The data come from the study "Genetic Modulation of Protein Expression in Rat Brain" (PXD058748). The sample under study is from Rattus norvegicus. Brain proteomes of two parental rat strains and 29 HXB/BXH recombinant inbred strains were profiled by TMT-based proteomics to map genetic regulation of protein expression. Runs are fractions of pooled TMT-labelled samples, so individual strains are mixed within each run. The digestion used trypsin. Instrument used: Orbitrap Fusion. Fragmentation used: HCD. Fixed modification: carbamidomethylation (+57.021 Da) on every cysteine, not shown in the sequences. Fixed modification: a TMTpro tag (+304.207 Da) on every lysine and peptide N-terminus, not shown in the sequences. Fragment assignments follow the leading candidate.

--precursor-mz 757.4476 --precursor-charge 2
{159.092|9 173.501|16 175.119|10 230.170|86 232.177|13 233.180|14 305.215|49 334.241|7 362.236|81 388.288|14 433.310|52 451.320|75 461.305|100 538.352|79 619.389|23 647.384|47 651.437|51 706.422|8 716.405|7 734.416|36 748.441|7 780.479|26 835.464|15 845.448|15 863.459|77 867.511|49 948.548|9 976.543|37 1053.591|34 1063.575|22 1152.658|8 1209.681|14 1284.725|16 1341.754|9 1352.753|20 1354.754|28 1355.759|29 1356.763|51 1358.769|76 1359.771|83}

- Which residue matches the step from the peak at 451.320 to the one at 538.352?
  Between the peaks lies a gap of 87.032, matching serine (S), for which the residue mass is 87.032.

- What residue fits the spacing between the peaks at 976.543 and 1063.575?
  The separation is 87.032, consistent with serine (S) at residue mass 87.032.

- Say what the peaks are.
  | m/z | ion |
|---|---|
| 159.092 | imm(W) |
| 305.215 | cleaved tag |
| 334.241 | a1 |
| 362.236 | b1 |
| 433.310 | a2 |
| 451.320 | y1 |
| 461.305 | b2 |
| 538.352 | y2 |
| 619.389 | a3 |
| 647.384 | b3 |
| 651.437 | y3 |
| 706.422 | a4 |
| 716.405 | b4-H2O |
| 734.416 | b4 |
| 748.441 | parent-H2O++ |
| 780.479 | y4 |
| 835.464 | a5 |
| 845.448 | b5-H2O |
| 863.459 | b5 |
| 867.511 | y5 |
| 948.548 | a6 |
| 976.543 | b6 |
| 1053.591 | y6 |
| 1063.575 | b7 |
| 1152.658 | y7 |

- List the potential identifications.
  GVWSELSK (99%)

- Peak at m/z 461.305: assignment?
  The peak at m/z 461.305 is b2: the first 2 residues (GV), charge 1+.

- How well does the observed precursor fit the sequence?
  Theoretical m/z = 757.4471, thus error = +0.6 ppm.